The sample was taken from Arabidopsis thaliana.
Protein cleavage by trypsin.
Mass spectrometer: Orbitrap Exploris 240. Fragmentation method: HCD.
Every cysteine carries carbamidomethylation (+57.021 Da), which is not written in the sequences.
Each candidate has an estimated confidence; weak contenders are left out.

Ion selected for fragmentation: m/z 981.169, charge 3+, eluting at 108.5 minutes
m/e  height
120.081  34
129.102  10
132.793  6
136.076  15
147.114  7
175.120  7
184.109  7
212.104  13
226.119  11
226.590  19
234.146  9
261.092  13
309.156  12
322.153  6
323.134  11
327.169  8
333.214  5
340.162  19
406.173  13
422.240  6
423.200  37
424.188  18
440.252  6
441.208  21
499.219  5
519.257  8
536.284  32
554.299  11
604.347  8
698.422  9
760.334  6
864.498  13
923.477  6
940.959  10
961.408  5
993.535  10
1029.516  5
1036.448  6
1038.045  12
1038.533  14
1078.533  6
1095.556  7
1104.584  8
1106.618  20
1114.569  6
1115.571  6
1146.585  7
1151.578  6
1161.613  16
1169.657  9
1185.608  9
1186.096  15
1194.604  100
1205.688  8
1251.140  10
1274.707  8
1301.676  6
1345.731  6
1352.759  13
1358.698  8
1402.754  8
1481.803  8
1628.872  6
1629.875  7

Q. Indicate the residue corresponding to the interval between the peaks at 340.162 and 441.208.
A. gap=101.046; residue=threonine (T); residue mass=101.048

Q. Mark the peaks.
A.
| m/z | ion |
|---|---|
| 147.114 | y1 +K |
| 234.146 | y2 +S |
| 333.214 | y3 +V |
| 604.347 | y5 +RD |
| 864.498 | y7 +FI |
| 993.535 | y8 +E |
| 1106.618 | y9 +L |
| 1205.688 | y10 +V |
| 1352.759 | y11 +F |
| 1481.803 | y12 +E |
| 1628.872 | y13 +F |
| 1038.045 | y17++ |
| 1095.556 | y18++ +D |
| 1194.604 | y20++ +PT |
| 1251.140 | y21++ +I |
| 1301.676 | y22++ +T |
| 212.104 | b2 +NP |
| 340.162 | b3 +Q |
| 441.208 | b4 +T |
| 554.299 | b5 +I |
| 129.102 | y1-H2O |
| 1029.516 | y17-NH3++ |
| 1185.608 | y20-H2O++ |
| 1186.096 | y20-NH3++ |
| 322.153 | b3-H2O |
| 323.134 | b3-NH3 |
| 423.200 | b4-H2O |
| 424.188 | b4-NH3 |
| 536.284 | b5-H2O |
| 184.109 | a2 |
| 226.119 | internal-PQ |
| 309.156 | internal-PQT-H2O |
| 327.169 | internal-PQT |
| 440.252 | internal-PQTI |
| 499.219 | internal-PTDGQ |
| 120.081 | imm F |
| 1629.875 | y13 iso1 |

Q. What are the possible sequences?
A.
1. NPQTIPTDGQNFFEFVLEFIRDVSK 99%